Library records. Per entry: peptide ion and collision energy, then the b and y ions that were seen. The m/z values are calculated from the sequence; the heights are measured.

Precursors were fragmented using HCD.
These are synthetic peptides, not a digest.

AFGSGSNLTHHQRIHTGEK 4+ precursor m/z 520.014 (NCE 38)
pk 147.113 74 = y1
pk 167.092 19 = y3(2+)
pk 191.099 14 = y5(3+)
pk 219.113 41 = b2
pk 276.155 11 = y2
pk 333.177 37 = y3
pk 434.225 44 = y4
pk 484.767 15 = y8(2+)
pk 524.278 10 = y13(3+)
pk 553.289 55 = y14(3+)
pk 553.297 55 = y9(2+)
pk 571.283 36 = y5
pk 572.296 32 = y15(3+)
pk 601.300 16 = b17(3+)
pk 601.307 16 = y16(3+)
pk 620.314 15 = y17(3+)
pk 621.826 70 = y10(2+)
pk 672.350 100 = y11(2+)
pk 684.367 20 = y6
pk 728.892 51 = y12(2+)
pk 785.914 42 = y13(2+)
pk 822.411 22 = b15(2+)
pk 829.430 33 = y14(2+)
pk 835.394 12 = b9
pk 857.940 63 = y15(2+)
pk 968.527 27 = y8
pk 1105.586 34 = y9

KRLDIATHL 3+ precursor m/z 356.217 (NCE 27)
pk 132.102 22 = y1
pk 143.105 1 = b2(2+)
pk 199.647 2 = b3(2+)
pk 221.126 4 = y4(2+)
pk 257.161 22 = b4(2+)
pk 269.161 90 = y2
pk 277.668 3 = y5(2+)
pk 285.203 3 = b2
pk 313.703 2 = b5(2+)
pk 349.221 2 = b6(2+)
pk 370.208 49 = y3
pk 391.724 1 = y7(2+)
pk 398.287 6 = b3
pk 399.745 3 = b7(2+)
pk 441.246 100 = y4
pk 468.275 8 = b8(2+)
pk 469.775 27 = y8(2+)
pk 513.314 35 = b4
pk 554.330 19 = y5
pk 626.398 5 = b5
pk 669.357 4 = y6
pk 697.436 8 = b6
pk 798.483 8 = b7

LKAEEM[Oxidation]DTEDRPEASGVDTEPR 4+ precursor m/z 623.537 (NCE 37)
pk 136.589 1 = y2(2+)
pk 175.119 12 = y1
pk 242.186 15 = b2
pk 251.635 1 = y4(2+)
pk 272.172 100 = y2
pk 309.148 1 = y5(2+)
pk 313.223 6 = b3
pk 359.676 1 = b6(2+)
pk 401.214 13 = y3
pk 442.266 4 = b4
pk 467.713 2 = b8(2+)
pk 502.262 51 = y4
pk 571.309 4 = b5
pk 617.289 93 = y5
pk 657.326 4 = y12(2+)
pk 667.798 3 = b11(2+)
pk 714.839 4 = y13(2+)
pk 716.357 5 = y6
pk 718.344 2 = b6
pk 773.379 7 = y7
pk 779.361 9 = y14(2+)
pk 780.846 9 = b13(2+)
pk 793.352 1 = y21(3+)
pk 816.365 5 = b14(2+)
pk 829.884 6 = y15(2+)
pk 833.371 5 = b7
pk 859.881 2 = b15(2+)
pk 860.411 6 = y8
pk 887.398 5 = y16(2+)
pk 888.391 18 = b16(2+)
pk 995.439 2 = b18(2+)
pk 1060.491 1 = y10
pk 1063.461 1 = b9
pk 1157.543 3 = y11
pk 1178.488 1 = b10

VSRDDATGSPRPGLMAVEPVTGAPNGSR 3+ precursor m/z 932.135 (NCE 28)
pk 175.119 49 = y1
pk 343.209 13 = b3
pk 458.236 18 = b4
pk 478.251 12 = y10(2+)
pk 530.268 17 = y5
pk 571.781 41 = b11(2+)
pk 573.263 82 = b5
pk 601.305 9 = y6
pk 658.327 9 = y7
pk 759.374 21 = y8
pk 855.933 13 = b17(2+)
pk 920.455 100 = b18(2+)
pk 953.502 19 = y19(2+)
pk 955.496 98 = y10
pk 986.454 9 = b10
pk 1018.515 11 = b20(2+)
pk 1025.529 18 = y21(2+)
pk 1076.052 13 = y22(2+)
pk 1084.538 30 = y11
pk 1111.571 75 = y23(2+)
pk 1133.068 42 = b23(2+)
pk 1169.084 18 = y24(2+)
pk 1183.607 14 = y12
pk 1226.598 26 = y25(2+)
pk 1239.608 11 = b12
pk 1385.684 10 = y14

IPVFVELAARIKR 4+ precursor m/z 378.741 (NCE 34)
pk 175.119 41 = y1
pk 211.144 15 = b2
pk 238.829 2 = y6(3+)
pk 276.524 1 = y7(3+)
pk 286.703 2 = y4(2+)
pk 303.214 4 = y2
pk 310.213 17 = b3
pk 322.222 17 = y5(2+)
pk 357.740 99 = y6(2+)
pk 414.282 100 = y7(2+)
pk 416.298 7 = y3
pk 457.281 27 = b4
pk 466.958 1 = y12(3+)
pk 478.804 60 = y8(2+)
pk 528.338 20 = y9(2+)
pk 556.349 9 = b5
pk 601.872 46 = y10(2+)
pk 651.406 17 = y11(2+)
pk 685.392 4 = b6
pk 714.473 1 = y6
pk 827.557 1 = y7
pk 956.600 1 = y8

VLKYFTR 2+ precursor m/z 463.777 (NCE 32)
pk 175.119 13 = y1
pk 213.160 11 = b2
pk 276.167 3 = y2
pk 341.255 1 = b3
pk 357.700 36 = y5(2+)
pk 414.242 17 = y6(2+)
pk 423.235 24 = y3
pk 504.318 3 = b4
pk 586.298 100 = y4
pk 714.393 91 = y5
pk 827.477 17 = y6

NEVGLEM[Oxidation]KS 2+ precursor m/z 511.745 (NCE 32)
pk 106.050 7 = y1
pk 234.145 14 = y2
pk 244.093 100 = b2
pk 312.157 2 = y5(2+)
pk 340.668 1 = y6(2+)
pk 343.161 31 = b3
pk 381.180 25 = y3
pk 390.202 3 = y7(2+)
pk 400.183 3 = b4
pk 510.223 20 = y4
pk 623.307 9 = y5
pk 642.309 1 = b6
pk 680.328 91 = y6
pk 779.397 60 = y7
pk 908.439 3 = y8
pk 917.440 1 = b8

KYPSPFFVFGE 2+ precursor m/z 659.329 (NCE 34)
pk 148.060 62 = y1
pk 205.082 100 = y2
pk 287.155 2 = b5(2+)
pk 292.166 11 = b2
pk 352.150 57 = y3
pk 360.689 3 = b6(2+)
pk 389.218 2 = b3
pk 434.224 11 = b7(2+)
pk 451.219 6 = y4
pk 476.250 8 = b4
pk 483.758 7 = b8(2+)
pk 557.292 1 = b9(2+)
pk 573.303 2 = b5
pk 585.803 1 = b10(2+)
pk 598.287 2 = y5
pk 720.372 22 = b6
pk 842.408 4 = y7
pk 867.440 34 = b7
pk 966.508 44 = b8
pk 1026.493 3 = y9
pk 1113.577 10 = b9
pk 1170.598 3 = b10

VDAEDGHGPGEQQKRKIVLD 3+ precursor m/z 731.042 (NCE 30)
pk 134.045 7 = y1
pk 215.103 95 = b2
pk 247.129 33 = y2
pk 286.140 52 = b3
pk 346.197 5 = y3
pk 415.182 14 = b4
pk 530.209 11 = b5
pk 564.348 9 = y9(2+)
pk 705.907 32 = y12(2+)
pk 724.290 19 = b7
pk 734.418 100 = y13(2+)
pk 743.477 9 = y6
pk 802.947 44 = y14(2+)
pk 831.458 92 = y15(2+)
pk 888.971 88 = y16(2+)
pk 923.464 23 = b17(2+)
pk 953.492 36 = y17(2+)
pk 972.998 33 = b18(2+)
pk 989.011 54 = y18(2+)
pk 1046.525 46 = y19(2+)

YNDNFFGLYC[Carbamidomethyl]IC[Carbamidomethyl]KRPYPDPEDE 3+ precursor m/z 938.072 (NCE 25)
pk 148.060 11 = y1
pk 263.087 23 = y2
pk 278.114 42 = b2
pk 393.140 20 = b3
pk 489.183 73 = y4
pk 507.183 13 = b4
pk 604.210 3 = y5
pk 654.252 15 = b5
pk 701.262 13 = y6
pk 801.320 3 = b6
pk 839.864 9 = y13(2+)
pk 848.368 3 = b13(2+)
pk 921.395 23 = y14(2+)
pk 926.419 4 = b14(2+)
pk 961.379 8 = y8
pk 977.937 9 = y15(2+)
pk 1006.448 82 = y16(2+)
pk 1056.477 3 = b16(2+)
pk 1079.982 100 = y17(2+)
pk 1117.480 10 = y9
pk 1153.516 39 = y18(2+)
pk 1162.517 15 = b18(2+)
pk 1210.538 26 = y19(2+)
pk 1211.043 34 = b19(2+)
pk 1245.575 3 = y10
pk 1268.051 54 = y20(2+)
pk 1275.564 6 = b20(2+)
pk 1325.073 18 = y21(2+)
pk 1333.078 4 = b21(2+)
pk 1405.605 7 = y11
pk 1518.689 4 = y12
pk 1678.720 3 = y13
pk 1841.783 2 = y14